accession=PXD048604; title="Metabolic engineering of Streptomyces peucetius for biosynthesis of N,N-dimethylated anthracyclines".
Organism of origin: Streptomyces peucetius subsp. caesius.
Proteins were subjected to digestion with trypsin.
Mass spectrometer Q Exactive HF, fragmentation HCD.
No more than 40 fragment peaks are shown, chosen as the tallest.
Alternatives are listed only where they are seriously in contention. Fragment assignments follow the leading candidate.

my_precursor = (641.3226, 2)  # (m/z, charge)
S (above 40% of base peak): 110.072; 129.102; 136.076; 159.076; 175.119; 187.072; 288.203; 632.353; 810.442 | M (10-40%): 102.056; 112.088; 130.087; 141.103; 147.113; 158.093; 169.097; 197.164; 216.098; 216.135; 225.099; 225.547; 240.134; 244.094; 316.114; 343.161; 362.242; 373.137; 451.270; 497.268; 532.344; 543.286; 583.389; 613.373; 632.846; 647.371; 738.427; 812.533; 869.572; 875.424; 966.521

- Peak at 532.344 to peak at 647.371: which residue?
  The interval measures 115.027 and matches aspartate (D), residue mass 115.027.

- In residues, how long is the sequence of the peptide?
  The peptide is 12 residues long.

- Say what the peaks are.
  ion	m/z
y(1)+ +K	147.11
y(3)+ +SK	362.24
y(5)+ +AV	532.34
y(6)+ +D	647.37
y(7)+ +Y	810.44
y(9)+ +GV	966.52
b(2)+ +DA	187.07
b(3)+ +E	316.11
b(4)+ +G	373.14
y(1)-H2O+	129.10
y(1)-NH3+	130.09
a(2)+	159.08
immonium E	102.06
immonium Y	136.08

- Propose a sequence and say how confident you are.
  DAEGVYDAVSKK - 0.99